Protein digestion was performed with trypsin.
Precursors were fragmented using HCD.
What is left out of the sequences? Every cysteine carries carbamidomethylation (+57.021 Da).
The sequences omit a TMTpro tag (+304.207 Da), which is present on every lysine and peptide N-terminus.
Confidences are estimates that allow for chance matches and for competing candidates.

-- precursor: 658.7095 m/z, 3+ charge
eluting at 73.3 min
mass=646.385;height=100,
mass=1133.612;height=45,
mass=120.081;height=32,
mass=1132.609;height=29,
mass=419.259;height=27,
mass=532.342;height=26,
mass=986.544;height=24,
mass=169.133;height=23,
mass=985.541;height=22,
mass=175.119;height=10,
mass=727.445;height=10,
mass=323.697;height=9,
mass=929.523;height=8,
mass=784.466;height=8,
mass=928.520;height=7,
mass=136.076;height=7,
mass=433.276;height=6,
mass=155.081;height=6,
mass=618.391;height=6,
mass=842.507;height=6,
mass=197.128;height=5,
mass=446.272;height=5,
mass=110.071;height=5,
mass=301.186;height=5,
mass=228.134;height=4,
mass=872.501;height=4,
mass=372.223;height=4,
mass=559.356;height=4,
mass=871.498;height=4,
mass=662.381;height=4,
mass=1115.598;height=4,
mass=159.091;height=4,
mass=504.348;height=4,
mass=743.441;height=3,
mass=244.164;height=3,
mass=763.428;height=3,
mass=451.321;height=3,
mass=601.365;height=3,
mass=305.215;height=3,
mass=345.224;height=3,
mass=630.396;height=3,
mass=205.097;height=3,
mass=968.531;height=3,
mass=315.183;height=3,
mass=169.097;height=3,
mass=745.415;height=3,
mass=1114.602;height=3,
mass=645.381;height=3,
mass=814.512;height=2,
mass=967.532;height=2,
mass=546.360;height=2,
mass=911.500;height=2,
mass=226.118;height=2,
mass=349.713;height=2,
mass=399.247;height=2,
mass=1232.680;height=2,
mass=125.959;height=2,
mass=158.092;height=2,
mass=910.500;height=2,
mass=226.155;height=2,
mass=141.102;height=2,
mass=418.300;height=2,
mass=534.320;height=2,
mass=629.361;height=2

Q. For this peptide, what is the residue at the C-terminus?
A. The residue is arginine (R).

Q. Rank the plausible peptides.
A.
1) NLNPVFGGSGPALTGLR | secure

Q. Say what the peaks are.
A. y1 at 175.12; y3 at 345.22; y4 at 446.27; y5 at 559.36; y6 at 630.40; y7 at 727.45; y8 at 784.47; y9 at 871.50; y10 at 928.52; y11 at 985.54; y12 at 1132.61; b1 at 419.26; b2 at 532.34; b3 at 646.39; b4 at 743.44; b5 at 842.51; y1-NH3 at 158.09; y10-NH3 at 911.50; y11-H2O at 967.53; y12-H2O at 1114.60; b3-NH3 at 629.36; a2 at 504.35; a3 at 618.39; a5 at 814.51; PA-CO internal at 141.10; GP internal at 155.08; PA internal at 169.10; PV-CO internal at 169.13; PV internal at 197.13; FG internal at 205.10; GPA internal at 226.12; LN internal at 228.13; F immonium at 120.08; tag ion at 305.22; y9 isotope at 872.50; y10 isotope at 929.52; y11-H2O isotope at 968.53; y11 isotope at 986.54